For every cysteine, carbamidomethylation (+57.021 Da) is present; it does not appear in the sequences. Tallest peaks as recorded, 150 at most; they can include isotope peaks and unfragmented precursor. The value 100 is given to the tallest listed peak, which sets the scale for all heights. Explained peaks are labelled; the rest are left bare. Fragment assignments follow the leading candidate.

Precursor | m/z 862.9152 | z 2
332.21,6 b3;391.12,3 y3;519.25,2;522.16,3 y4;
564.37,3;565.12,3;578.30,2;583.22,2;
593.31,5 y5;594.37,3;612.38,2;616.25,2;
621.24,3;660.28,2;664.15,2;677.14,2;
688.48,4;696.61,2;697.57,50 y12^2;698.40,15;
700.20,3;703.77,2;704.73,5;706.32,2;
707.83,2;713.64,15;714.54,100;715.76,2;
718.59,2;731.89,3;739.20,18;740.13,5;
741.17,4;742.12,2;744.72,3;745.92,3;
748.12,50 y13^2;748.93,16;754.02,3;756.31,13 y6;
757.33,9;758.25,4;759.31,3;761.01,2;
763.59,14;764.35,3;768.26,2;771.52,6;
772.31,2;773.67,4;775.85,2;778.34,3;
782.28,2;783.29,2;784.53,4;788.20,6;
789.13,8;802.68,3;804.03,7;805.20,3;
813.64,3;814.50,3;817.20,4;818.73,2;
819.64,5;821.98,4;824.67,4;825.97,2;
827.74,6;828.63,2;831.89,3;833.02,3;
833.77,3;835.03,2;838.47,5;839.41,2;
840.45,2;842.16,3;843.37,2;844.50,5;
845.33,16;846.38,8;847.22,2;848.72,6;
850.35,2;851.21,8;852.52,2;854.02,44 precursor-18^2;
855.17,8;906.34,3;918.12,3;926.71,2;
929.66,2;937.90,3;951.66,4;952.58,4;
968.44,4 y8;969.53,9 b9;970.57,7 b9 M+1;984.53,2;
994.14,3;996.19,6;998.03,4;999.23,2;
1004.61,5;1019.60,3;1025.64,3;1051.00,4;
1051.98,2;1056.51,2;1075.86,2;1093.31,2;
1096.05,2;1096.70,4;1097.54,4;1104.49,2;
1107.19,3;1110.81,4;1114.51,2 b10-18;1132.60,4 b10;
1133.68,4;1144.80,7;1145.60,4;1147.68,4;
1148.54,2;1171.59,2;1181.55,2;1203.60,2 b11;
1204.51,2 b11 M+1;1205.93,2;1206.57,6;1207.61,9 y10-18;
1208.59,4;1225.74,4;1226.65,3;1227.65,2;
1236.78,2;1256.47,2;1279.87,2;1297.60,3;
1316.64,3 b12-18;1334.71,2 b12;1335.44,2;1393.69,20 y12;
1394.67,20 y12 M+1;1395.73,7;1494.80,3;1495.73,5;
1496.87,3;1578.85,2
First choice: VMTPAEQLVYAMDEK
Probability: 99%
Modified residues: none
Error: -0.1 ppm
Matched intensity: 30%
Bond coverage: 7 of 14
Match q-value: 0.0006
Observed mass: 1723.816 Da
Stretches of unproven order: V1-M2, P4-Q7, L8-V9, D13-K15

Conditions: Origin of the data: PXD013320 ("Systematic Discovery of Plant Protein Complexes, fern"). The specimen is from Ceratopteris richardii. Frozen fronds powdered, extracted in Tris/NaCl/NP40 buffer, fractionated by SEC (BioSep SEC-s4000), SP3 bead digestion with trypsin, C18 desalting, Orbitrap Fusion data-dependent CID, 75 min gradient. Recorded for this sample: run type: fraction series; material: frond extract; extract: native extract, size exclusion chromatography. Proteins were subjected to digestion with trypsin. Analysis was carried out on Orbitrap Fusion. The fragment scans are low resolution (about ±0.5 m/z).